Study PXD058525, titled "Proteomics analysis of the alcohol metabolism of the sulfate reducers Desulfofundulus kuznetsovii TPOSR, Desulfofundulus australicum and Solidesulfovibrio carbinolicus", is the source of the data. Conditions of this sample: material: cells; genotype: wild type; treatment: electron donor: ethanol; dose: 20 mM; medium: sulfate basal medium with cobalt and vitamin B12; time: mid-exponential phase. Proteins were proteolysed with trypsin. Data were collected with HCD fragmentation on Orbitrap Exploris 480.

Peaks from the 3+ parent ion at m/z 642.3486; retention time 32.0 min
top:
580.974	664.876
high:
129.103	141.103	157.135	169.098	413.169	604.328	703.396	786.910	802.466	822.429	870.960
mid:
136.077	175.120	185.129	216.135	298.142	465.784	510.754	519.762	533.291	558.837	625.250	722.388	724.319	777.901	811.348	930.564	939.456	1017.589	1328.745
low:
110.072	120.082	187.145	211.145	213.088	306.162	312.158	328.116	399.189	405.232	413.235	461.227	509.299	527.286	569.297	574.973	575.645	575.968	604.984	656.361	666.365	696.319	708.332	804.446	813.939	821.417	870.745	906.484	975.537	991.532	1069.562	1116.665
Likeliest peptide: LAPAEDPDVSKVVAQVMR
Estimated probability: 99%
Lower-ranked matches: none found
Modifications: none; Molecular formula: C83H141N23O27S; Error: +7.9 ppm; Intensity explained: 82%; Bonds covered: 16 of 17
Ion assignments: y1 175.120 | y2 306.162 | y3 405.232 | y4 533.291 | y5 604.328 | y6 703.396 | y7 802.466 | y8 930.564 | y8++ 465.784 | y9 1017.589 | y9++ 509.299 | y10 1116.665 | y10++ 558.837 | y12 1328.745 | y12++ 664.876 | y13++ 722.388 | y14++ 786.910 | y15++ 822.429 | y16++ 870.960 | y16+++ 580.974 | y17++ 906.484 | b2 185.129 | y12-NH3++ 656.361 | y14-H2O++ 777.901 | a2 157.135 | internal AP-CO 141.103 | internal AP 169.098 | internal DP 213.088 | internal SK 216.135 | internal PAE 298.142 | internal PDV 312.158 | internal DPD 328.116 | internal PDVS 399.189 | internal PAED 413.169 | internal PDVSK 527.286 | internal PAEDPD 625.250